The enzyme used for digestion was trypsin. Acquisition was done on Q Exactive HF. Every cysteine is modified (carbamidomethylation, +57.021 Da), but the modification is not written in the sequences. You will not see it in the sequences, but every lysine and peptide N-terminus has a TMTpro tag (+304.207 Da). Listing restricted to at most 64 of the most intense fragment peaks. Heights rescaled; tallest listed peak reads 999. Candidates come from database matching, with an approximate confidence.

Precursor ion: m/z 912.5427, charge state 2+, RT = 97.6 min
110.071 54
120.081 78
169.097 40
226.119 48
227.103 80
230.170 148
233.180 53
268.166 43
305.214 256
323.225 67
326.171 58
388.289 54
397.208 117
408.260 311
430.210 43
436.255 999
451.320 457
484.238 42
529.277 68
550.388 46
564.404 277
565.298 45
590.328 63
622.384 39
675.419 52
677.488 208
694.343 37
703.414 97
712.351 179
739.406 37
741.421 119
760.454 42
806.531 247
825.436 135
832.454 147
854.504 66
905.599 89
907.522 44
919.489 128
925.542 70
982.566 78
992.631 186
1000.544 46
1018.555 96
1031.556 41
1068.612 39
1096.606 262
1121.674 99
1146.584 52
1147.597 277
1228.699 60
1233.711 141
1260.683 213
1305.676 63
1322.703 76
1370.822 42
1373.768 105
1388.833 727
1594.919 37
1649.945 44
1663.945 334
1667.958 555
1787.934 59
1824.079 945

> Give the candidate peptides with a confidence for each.
  MPGLESVEILK 99%

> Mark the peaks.
ion	m/z
b(1)	436.255
precursor	1824.079
y(10)	1388.833
y(1)	451.320
a(1)	408.260
b(8)	1147.597
y(2)	564.404
intact tag	305.214
y(4)	806.531
b(9)	1260.683
y(3)	677.488
y(6)	992.631
b(5)	832.454
b(6)	919.489
int PGLE	397.208
b(10)	1373.768
y(7)	1121.674
b(4)	703.414
b(7)	1018.555
y(5)	905.599
b(3)	590.328
a(4)	675.419
b(7)-18	1000.544
int PGL	268.166
y(10)-18	1370.822
int PGLES	484.238

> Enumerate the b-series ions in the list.
b1, b3, b4, b5, b6, b7, b8, b9 and b10.

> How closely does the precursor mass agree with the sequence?
The m/z should be 912.5435 in theory, so the error is -0.8 ppm.

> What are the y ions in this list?
y1, y2, y3, y4, y5, y6, y7 and y10.

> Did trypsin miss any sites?
Missed sites: 0.